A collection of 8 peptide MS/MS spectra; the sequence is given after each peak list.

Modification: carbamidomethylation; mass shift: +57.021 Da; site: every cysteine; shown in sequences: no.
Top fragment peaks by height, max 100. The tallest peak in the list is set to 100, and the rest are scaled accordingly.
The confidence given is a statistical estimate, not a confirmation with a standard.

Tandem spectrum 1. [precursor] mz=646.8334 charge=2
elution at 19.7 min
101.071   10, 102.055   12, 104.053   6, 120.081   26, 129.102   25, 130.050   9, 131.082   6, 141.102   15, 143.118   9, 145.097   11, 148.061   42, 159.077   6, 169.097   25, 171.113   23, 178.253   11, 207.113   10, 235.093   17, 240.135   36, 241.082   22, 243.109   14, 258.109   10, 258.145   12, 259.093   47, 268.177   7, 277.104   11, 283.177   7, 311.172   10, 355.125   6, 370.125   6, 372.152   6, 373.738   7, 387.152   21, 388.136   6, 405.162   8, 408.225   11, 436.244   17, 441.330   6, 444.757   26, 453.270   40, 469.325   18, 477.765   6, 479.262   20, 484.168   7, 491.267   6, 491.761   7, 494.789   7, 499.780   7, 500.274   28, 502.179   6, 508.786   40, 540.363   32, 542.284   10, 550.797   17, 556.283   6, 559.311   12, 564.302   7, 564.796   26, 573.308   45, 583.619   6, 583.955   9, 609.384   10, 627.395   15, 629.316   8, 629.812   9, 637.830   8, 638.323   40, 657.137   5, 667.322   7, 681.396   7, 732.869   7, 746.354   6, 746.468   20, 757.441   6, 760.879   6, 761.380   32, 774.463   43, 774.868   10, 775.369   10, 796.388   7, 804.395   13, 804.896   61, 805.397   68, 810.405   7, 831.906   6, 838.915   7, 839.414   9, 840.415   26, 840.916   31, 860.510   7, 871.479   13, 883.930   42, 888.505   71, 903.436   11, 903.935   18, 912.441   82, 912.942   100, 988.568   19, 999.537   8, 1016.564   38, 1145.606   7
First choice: KRALASFNQEE
Posterior probability: 99%
PTMs: none | Theoretical neutral mass: 1291.6521 Da | Order not shown by the fragments: K1-L4
Fragment assignments:
* 148.061 = y1
* 277.104 = y2
* 405.162 = y3
* 469.325 = b4
* 540.363 = b5
* 627.395 = b6
* 774.463 = b7
* 888.505 = b8
* 444.757 = b8^2+
* 1016.564 = b9
* 508.786 = b9^2+
* 1145.606 = b10
* 573.308 = b10^2+
* 130.050 = y1-H2O
* 259.093 = y2-H2O
* 387.152 = y3-H2O
* 388.136 = y3-NH3
* 502.179 = y4-NH3
* 268.177 = b2-NH3
* 609.384 = b6-H2O
* 757.441 = b7-NH3
* 871.479 = b8-NH3
* 436.244 = b8-NH3^2+
* 999.537 = b9-NH3
* 499.780 = b9-H2O^2+
* 500.274 = b9-NH3^2+
* 564.302 = b10-H2O^2+
* 564.796 = b10-NH3^2+
* 441.330 = a4
* 746.468 = a7
* 860.510 = a8
* 988.568 = a9
* 637.830 = precursor-H2O^2+
* 638.323 = precursor-NH3^2+
* 372.152 = int NQE
* 101.071 = imm Q
* 102.055 = imm E
* 120.081 = imm F

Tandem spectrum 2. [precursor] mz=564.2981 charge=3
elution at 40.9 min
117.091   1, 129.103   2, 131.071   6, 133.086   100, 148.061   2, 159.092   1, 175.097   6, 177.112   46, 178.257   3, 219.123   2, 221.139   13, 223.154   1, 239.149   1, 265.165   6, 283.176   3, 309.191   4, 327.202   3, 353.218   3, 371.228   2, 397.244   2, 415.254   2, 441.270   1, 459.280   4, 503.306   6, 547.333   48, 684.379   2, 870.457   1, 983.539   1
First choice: ARINTQWLLTSGTTE
Posterior probability: 90%
PTMs: none | Theoretical neutral mass: 1689.8686 Da | Order not shown by the fragments: A1-Q6, L9-T14
Fragment assignments:
* 148.061 = y1
* 684.379 = b6
* 870.457 = b7
* 983.539 = b8
* 159.092 = imm W

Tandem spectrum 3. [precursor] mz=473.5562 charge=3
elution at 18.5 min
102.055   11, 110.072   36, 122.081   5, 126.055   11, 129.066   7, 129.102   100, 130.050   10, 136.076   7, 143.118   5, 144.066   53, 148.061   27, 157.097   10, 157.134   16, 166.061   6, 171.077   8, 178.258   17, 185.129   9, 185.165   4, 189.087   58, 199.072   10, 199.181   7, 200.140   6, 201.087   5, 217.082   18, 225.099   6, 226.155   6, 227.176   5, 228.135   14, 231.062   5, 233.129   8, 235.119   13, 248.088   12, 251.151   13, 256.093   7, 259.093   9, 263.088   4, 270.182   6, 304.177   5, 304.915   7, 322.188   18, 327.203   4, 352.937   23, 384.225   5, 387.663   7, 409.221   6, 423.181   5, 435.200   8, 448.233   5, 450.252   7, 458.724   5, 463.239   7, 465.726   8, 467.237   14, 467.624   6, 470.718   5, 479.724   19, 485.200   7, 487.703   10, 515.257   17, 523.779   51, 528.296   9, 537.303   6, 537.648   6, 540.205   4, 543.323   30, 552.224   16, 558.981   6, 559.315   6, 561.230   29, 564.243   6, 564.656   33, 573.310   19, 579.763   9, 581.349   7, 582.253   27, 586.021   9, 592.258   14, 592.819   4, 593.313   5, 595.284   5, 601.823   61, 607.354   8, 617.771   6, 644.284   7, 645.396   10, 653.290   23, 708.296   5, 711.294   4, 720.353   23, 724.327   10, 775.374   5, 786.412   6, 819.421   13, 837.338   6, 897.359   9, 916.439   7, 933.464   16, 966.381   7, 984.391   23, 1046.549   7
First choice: IALHSGEEPHAEE
Posterior probability: 99%
PTMs: none | Theoretical neutral mass: 1417.6474 Da | Order not shown by the fragments: G6-E7, H10-E12
Fragment assignments:
* 148.061 = y1
* 485.200 = y4
* 582.253 = y5
* 711.294 = y6
* 897.359 = y8
* 984.391 = y9
* 561.230 = y10^2+
* 617.771 = y11^2+
* 653.290 = y12^2+
* 185.129 = b2
* 130.050 = y1-H2O
* 259.093 = y2-H2O
* 564.243 = y5-H2O
* 966.381 = y9-H2O
* 552.224 = y10-H2O^2+
* 644.284 = y12-H2O^2+
* 157.134 = a2
* 322.188 = int ALH
* 409.221 = int ALHS
* 435.200 = int EPHA
* 102.055 = imm E
* 110.072 = imm H

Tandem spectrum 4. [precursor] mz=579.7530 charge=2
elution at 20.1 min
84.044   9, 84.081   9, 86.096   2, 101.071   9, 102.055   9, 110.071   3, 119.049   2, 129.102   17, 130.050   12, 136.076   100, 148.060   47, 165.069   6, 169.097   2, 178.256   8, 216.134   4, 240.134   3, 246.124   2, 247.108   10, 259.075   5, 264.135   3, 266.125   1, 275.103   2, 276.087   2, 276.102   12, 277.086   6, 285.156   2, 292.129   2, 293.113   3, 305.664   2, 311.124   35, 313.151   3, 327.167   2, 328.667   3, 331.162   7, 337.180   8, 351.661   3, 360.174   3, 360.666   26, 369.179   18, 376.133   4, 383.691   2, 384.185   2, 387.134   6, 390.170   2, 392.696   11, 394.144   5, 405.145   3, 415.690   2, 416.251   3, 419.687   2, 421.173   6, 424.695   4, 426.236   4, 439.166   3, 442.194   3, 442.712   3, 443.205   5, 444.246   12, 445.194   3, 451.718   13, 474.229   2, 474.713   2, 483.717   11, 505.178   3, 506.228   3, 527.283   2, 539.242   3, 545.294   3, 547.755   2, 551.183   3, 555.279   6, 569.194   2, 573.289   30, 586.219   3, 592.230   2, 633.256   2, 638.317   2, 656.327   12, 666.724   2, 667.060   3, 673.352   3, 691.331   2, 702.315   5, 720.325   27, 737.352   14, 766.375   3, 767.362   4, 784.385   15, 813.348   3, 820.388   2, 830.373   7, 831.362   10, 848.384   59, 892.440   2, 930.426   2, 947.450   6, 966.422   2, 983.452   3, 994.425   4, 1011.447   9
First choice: KSDLEM[Oxidation]QYE
Posterior probability: 99%
PTMs: oxidation on M6 | Theoretical neutral mass: 1157.4911 Da | Order not shown by the fragments: K1-S2
Fragment assignments:
* 148.060 = y1
* 311.124 = y2
* 586.219 = y4
* 216.134 = b2
* 331.162 = b3
* 444.246 = b4
* 573.289 = b5
* 720.325 = b6
* 360.666 = b6^2+
* 848.384 = b7
* 424.695 = b7^2+
* 1011.447 = b8
* 506.228 = b8^2+
* 130.050 = y1-H2O
* 293.113 = y2-H2O
* 421.173 = y3-H2O
* 569.194 = y4-NH3
* 313.151 = b3-H2O
* 426.236 = b4-H2O
* 555.279 = b5-H2O
* 656.327 = b6-CH4SO
* 702.315 = b6-H2O
* 351.661 = b6-H2O^2+
* 784.385 = b7-CH4SO
* 830.373 = b7-H2O
* 831.362 = b7-NH3
* 415.690 = b7-H2O^2+
* 947.450 = b8-CH4SO
* 994.425 = b8-NH3
* 416.251 = a4
* 545.294 = a5
* 820.388 = a7
* 983.452 = a8
* 547.755 = precursor-CH4SO^2+
* 259.075 = int EM[Oxidation]-H2O
* 264.135 = int QY-CO
* 276.102 = int M[Oxidation]Q
* 277.086 = int EM[Oxidation]
* 292.129 = int QY
* 387.134 = int EM[Oxidation]Q-H2O
* 390.170 = int LEM[Oxidation]
* 405.145 = int EM[Oxidation]Q
* 439.166 = int M[Oxidation]QY
* 445.194 = int SDLE
* 84.044 = imm E-H2O
* 84.081 = imm K-NH3
* 86.096 = imm L/I
* 101.071 = imm Q
* 102.055 = imm E
* 136.076 = imm Y

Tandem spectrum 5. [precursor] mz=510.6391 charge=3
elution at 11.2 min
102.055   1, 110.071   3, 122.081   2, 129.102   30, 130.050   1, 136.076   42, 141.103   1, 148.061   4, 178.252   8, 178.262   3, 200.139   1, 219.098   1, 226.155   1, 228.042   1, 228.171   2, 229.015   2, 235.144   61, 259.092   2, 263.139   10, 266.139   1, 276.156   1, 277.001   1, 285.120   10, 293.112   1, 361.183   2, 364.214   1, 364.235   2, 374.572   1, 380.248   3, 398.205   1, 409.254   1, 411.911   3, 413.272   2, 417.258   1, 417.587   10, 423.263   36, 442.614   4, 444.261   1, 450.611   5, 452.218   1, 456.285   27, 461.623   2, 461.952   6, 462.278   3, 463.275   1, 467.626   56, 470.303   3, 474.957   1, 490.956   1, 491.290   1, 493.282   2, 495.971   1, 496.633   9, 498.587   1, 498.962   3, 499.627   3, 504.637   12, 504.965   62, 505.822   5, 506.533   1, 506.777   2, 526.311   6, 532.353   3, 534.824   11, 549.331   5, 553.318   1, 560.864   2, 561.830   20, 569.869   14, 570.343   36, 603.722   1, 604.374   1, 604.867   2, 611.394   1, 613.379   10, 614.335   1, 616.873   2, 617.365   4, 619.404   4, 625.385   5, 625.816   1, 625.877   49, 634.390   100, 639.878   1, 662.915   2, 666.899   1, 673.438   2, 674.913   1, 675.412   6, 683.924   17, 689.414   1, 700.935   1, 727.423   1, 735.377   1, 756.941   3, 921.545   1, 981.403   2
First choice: YVKAGKRIPRRGE
Posterior probability: 99%
PTMs: none | Theoretical neutral mass: 1528.8950 Da | Order not shown by the fragments: G5-R7, P9-R10, R11-G12
Fragment assignments:
* 148.061 = y1
* 361.183 = y3
* 614.335 = y5
* 727.423 = y6
* 364.214 = y6^2+
* 534.824 = y9^2+
* 570.343 = y10^2+
* 634.390 = y11^2+
* 423.263 = y11^3+
* 683.924 = y12^2+
* 456.285 = y12^3+
* 263.139 = b2
* 130.050 = y1-H2O
* 526.311 = y9-NH3^2+
* 561.830 = y10-NH3^2+
* 625.385 = y11-H2O^2+
* 625.877 = y11-NH3^2+
* 674.913 = y12-H2O^2+
* 675.412 = y12-NH3^2+
* 444.261 = b4-H2O
* 235.144 = a2
* 504.637 = precursor-H2O^3+
* 504.965 = precursor-NH3^3+
* 200.139 = int KA
* 228.171 = int VK
* 102.055 = imm E
* 136.076 = imm Y

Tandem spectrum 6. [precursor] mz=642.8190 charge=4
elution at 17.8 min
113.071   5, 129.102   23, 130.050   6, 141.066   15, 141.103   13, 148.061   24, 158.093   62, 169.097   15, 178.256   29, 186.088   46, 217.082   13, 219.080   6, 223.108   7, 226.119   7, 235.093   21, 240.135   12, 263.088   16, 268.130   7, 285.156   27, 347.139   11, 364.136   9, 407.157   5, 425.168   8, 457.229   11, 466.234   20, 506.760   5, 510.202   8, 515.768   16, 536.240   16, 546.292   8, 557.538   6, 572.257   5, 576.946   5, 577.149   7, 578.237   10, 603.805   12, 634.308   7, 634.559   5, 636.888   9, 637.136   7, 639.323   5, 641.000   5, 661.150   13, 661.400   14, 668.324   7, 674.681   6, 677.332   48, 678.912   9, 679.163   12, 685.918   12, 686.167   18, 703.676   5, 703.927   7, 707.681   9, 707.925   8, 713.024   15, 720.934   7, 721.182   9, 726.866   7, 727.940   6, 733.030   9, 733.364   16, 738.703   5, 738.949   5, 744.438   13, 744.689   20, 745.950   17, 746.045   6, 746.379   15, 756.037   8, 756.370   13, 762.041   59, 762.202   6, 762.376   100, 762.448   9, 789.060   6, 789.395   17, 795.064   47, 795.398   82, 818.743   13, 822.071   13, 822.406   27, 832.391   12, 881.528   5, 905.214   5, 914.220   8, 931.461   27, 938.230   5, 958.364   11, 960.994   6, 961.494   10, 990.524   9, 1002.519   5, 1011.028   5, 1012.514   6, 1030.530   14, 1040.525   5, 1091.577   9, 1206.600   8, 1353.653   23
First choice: NAVSSGNRDSKVPSEGKKSLYTDE
Posterior probability: 90%
PTMs: none | Theoretical neutral mass: 2567.2463 Da | Order not shown by the fragments: S5-K11, P13-E15, G16-Y21
Fragment assignments:
* 148.061 = y1
* 263.088 = y2
* 364.136 = y3
* 1040.525 = y9
* 1353.653 = y12
* 677.332 = y12^2+
* 726.866 = y13^2+
* 733.030 = y20^3+
* 762.041 = y21^3+
* 795.064 = y22^3+
* 818.743 = y23^3+
* 186.088 = b2
* 285.156 = b3
* 130.050 = y1-H2O
* 668.324 = y12-H2O^2+
* 960.994 = y17-H2O^2+
* 268.130 = b3-NH3
* 158.093 = a2
* 733.364 = y20^3+ M+1
* 762.376 = y21^3+ M+1
* 795.398 = y22^3+ M+1
* 961.494 = y17-H2O^2+ M+1

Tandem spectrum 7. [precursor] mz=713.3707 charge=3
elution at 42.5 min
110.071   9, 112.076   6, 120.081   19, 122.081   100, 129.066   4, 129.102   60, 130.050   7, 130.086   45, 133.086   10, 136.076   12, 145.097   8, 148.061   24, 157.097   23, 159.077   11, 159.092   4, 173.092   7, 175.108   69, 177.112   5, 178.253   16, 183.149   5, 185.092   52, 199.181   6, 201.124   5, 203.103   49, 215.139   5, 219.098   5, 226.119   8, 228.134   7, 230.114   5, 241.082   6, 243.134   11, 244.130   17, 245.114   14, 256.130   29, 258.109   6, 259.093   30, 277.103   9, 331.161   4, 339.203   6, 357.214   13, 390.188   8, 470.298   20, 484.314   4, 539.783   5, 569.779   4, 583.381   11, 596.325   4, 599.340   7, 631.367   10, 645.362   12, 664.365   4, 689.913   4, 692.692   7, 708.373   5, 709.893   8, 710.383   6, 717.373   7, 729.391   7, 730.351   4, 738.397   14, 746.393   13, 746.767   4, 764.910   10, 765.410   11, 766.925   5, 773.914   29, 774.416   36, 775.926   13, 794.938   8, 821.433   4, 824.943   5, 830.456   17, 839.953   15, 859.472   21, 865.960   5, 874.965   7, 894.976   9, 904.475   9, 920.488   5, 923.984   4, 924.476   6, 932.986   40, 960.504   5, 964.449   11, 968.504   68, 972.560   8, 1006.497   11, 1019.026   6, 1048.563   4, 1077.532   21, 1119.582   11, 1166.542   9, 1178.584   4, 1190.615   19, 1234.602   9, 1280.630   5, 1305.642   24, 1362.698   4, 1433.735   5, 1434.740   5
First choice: TTAGEQSTRSFILDKIIEE
Posterior probability: 99%
PTMs: none | Theoretical neutral mass: 2137.0903 Da | Order not shown by the fragments: S7-F11, K15-I16
Fragment assignments:
* 148.061 = y1
* 277.103 = y2
* 390.188 = y3
* 631.367 = y5
* 746.393 = y6
* 859.472 = y7
* 972.560 = y8
* 775.926 = y13^2+
* 839.953 = y14^2+
* 904.475 = y15^2+
* 932.986 = y16^2+
* 968.504 = y17^2+
* 1019.026 = y18^2+
* 203.103 = b2
* 331.161 = b4
* 1166.542 = b11
* 874.965 = b16^2+
* 130.050 = y1-H2O
* 259.093 = y2-H2O
* 766.925 = y13-H2O^2+
* 923.984 = y16-H2O^2+
* 924.476 = y16-NH3^2+
* 185.092 = b2-H2O
* 256.130 = b3-H2O
* 865.960 = b16-H2O^2+
* 175.108 = a2
* 230.114 = int TAG
* 258.109 = int AGE
* 357.214 = int LDK
* 470.298 = int ILDK
* 484.314 = int KIIE
* 120.081 = imm F

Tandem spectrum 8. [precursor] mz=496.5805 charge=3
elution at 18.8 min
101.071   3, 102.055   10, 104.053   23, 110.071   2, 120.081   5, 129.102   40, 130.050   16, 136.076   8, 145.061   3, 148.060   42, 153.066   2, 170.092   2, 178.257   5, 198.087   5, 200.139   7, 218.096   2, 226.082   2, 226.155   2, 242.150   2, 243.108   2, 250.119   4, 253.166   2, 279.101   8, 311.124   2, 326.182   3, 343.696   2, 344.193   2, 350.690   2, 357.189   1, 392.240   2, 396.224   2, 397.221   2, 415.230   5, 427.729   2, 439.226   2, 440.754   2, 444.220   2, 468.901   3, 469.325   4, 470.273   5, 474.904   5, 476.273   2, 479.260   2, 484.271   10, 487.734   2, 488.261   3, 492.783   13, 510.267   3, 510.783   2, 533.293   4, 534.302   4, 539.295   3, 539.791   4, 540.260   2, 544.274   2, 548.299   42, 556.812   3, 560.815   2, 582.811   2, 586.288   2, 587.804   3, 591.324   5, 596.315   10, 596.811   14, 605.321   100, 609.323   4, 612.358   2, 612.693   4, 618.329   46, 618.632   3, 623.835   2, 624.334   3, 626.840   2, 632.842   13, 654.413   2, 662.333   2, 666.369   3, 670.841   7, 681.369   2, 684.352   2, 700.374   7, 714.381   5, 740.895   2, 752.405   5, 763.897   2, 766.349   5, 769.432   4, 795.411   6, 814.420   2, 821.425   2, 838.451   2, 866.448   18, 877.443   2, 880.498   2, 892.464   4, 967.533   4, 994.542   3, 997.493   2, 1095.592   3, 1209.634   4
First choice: GSAKAERPGLQNME
Posterior probability: 99%
PTMs: none | Theoretical neutral mass: 1486.7198 Da | Order not shown by the fragments: G1-S2, A3-K4, P8-G9
Fragment assignments:
* 148.060 = y1
* 279.101 = y2
* 145.061 = b2
* 344.193 = b4
* 415.230 = b5
* 544.274 = b6
* 700.374 = b7
* 350.690 = b7^2+
* 427.729 = b9^2+
* 967.533 = b10
* 484.271 = b10^2+
* 1095.592 = b11
* 548.299 = b11^2+
* 1209.634 = b12
* 605.321 = b12^2+
* 670.841 = b13^2+
* 130.050 = y1-H2O
* 198.087 = b3-H2O
* 326.182 = b4-H2O
* 397.221 = b5-H2O
* 539.295 = b11-H2O^2+
* 539.791 = b11-NH3^2+
* 596.315 = b12-H2O^2+
* 596.811 = b12-NH3^2+
* 662.333 = b13-NH3^2+
* 200.139 = int AK
* 242.150 = int LQ
* 243.108 = int QN
* 357.189 = int AER
* 396.224 = int PGLQ
* 510.267 = int PGLQN
* 101.071 = imm Q
* 102.055 = imm E
* 104.053 = imm M

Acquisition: The sample under study is from Homo sapiens. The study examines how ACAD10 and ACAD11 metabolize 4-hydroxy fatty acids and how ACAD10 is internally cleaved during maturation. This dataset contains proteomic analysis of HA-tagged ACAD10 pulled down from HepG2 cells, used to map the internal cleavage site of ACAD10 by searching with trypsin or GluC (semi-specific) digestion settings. Digestion: Glu-C. For these measurements the instrument was Orbitrap Fusion Lumos and fragmentation was done by HCD.